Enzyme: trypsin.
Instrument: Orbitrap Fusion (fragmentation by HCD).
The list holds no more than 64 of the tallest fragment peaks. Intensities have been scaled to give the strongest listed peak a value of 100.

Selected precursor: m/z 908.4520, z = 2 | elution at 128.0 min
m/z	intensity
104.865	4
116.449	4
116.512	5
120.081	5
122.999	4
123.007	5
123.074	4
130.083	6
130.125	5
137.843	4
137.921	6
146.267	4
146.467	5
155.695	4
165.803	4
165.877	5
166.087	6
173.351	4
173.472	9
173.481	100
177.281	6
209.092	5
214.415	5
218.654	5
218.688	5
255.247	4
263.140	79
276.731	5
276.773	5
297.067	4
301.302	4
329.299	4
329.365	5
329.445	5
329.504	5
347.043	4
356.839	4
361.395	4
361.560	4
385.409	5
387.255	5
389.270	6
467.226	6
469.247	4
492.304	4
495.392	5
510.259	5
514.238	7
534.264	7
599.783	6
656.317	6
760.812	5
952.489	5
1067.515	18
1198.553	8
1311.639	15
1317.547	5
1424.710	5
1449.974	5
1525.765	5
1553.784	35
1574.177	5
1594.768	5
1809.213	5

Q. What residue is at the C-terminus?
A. That is phenylalanine (F).

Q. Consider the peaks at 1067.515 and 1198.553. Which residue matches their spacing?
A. Peak-to-peak difference 131.038; matches methionine (M), residue mass 131.040.

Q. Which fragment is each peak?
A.
| m/z | ion |
|---|---|
| 166.087 | y(1) +F |
| 263.140 | y(2) +P |
| 514.238 | b(6) |
| 952.489 | b(10) |
| 1067.515 | b(11) +D |
| 534.264 | b(11)++ |
| 1198.553 | b(12) +M |
| 599.783 | b(12)++ |
| 1311.639 | b(13) +L |
| 656.317 | b(13)++ |
| 120.081 | Imm-F |

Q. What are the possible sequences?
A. AGGGDRIPLDDMLLEPF (prob. 99%)

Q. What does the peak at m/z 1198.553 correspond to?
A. m/z 1198.553 is identified as b(12), representing the first 12 residues (AGGGDRIPLDDM), charge 1+.